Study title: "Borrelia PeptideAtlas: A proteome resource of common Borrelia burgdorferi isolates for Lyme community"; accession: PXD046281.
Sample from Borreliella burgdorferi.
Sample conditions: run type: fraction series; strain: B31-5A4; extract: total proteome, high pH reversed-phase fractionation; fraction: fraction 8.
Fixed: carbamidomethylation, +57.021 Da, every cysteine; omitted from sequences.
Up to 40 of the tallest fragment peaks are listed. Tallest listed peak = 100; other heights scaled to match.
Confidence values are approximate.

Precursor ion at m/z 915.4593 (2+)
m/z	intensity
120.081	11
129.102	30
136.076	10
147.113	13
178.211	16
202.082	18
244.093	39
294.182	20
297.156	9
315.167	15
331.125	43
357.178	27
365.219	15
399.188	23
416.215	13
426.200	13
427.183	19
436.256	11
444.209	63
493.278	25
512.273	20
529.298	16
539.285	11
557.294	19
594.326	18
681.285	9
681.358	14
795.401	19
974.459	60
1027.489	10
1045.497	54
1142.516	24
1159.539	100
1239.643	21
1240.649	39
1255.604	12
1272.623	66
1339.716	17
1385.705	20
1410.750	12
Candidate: unidentified
Precursor neutral mass: 1828.904 Da